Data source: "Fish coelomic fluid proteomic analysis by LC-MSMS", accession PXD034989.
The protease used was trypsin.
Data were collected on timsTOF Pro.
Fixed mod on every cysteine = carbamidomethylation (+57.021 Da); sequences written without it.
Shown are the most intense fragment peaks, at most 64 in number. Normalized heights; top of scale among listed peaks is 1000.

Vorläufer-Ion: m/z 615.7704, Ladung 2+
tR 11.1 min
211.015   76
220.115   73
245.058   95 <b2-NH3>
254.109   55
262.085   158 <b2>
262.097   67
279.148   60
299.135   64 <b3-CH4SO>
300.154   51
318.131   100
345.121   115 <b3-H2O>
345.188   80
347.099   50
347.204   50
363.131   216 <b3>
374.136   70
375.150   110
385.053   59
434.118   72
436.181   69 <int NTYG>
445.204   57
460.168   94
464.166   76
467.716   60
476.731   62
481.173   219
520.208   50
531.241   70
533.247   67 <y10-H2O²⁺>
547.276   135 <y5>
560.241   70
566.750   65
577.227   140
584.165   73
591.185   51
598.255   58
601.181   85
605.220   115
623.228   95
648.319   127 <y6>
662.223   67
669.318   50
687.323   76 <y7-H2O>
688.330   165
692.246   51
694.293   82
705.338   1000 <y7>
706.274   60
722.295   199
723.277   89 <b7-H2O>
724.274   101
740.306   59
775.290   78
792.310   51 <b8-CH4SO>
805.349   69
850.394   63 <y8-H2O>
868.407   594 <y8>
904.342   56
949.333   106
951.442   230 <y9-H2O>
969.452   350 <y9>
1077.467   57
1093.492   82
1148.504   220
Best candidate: M(ox)NTYGTGDEVK (very high, 99%)
PTMs: oxidation on M1
Molecular formula: C50H79N13O21S
Calculated monoisotopic mass: 1229.5234 Da
Mass error: +2.3 ppm
Matched intensity: 47%
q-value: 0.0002
Measured neutral mass: 1229.526 Da
Order taken from the database: M1-N2, G7-K11